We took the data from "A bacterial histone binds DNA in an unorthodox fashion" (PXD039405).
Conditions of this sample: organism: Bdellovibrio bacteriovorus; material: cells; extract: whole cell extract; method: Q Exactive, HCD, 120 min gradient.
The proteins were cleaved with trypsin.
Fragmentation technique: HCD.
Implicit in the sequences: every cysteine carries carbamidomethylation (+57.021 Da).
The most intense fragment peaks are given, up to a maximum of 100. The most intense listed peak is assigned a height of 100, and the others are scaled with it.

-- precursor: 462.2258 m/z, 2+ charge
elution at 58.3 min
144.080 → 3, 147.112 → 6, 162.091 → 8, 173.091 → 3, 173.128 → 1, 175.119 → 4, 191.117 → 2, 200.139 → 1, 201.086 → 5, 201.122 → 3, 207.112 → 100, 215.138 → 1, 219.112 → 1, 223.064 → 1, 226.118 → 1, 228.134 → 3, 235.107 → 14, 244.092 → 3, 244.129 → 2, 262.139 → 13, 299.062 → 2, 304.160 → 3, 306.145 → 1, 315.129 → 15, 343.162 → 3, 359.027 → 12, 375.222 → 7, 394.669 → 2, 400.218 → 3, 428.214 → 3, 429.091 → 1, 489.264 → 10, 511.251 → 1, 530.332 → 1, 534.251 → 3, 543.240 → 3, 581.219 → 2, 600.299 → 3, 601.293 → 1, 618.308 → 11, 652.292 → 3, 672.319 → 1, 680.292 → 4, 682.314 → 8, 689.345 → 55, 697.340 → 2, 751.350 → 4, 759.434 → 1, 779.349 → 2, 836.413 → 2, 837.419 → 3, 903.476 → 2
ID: SFAENLDK, very strong, 99%
PTMs: none
Molecular formula: C40H62N10O15
Monoisotopic mass: 922.4396 Da
Mass error: -2.8 ppm
Bonds covered: 7 of 7
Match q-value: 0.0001
From protein: Protein-glutamate methylesterase/protein-glutamine glutaminase (cheB, P62635)
Protein positions: 205-212
Observed mass: 922.437 Da
Assigned peaks: a2 207.112 | y6 689.345 | int. AEN 315.129 | b2 235.107 | y2 262.139 | y5 618.308 | y4 489.264 | y3 375.222 | y1 147.112 | int. AE 201.086 | int. NL 228.134 | y5-H2O 600.299 | int. AENL 428.214 | int. EN 244.092 | int. AE-CO 173.091 | int. NLD 343.162 | y7 isotope 837.419 | int. FA-CO 191.117 | y2-H2O 244.129 | y7 836.413 | int. NL-CO 200.139 | y6-NH3 672.319 | int. FA 219.112 | b3 306.145